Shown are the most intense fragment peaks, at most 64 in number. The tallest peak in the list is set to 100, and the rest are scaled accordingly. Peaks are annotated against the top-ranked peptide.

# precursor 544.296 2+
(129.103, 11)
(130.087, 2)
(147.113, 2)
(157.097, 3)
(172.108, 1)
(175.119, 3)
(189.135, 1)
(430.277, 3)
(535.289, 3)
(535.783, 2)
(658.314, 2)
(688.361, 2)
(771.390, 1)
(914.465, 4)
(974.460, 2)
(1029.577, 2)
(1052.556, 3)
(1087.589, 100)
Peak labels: y1 +R[Methyl] at 189.14 | y3 +IQ at 430.28 | y5 +EE at 688.36 | b2 +GV at 157.10 | b6 at 658.31 | b7 +I at 771.39 | y1-NH3 at 172.11 | y7-NH3 at 914.47 | a2 at 129.10 | prec-H2O^2 at 535.29 | prec-NH3^2 at 535.78 | prec at 1087.59
Best hit: GVSREEIQR[Methyl]
Reliability: 0.75
Neutral mass: 1086.577 Da

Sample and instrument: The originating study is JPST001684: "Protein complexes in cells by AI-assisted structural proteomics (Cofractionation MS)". Organism(s): Bacillus subtilis subsp. subtilis str. 168. Experimental condition: strain: 168. The enzyme used for digestion was trypsin. Instrument = Q Exactive.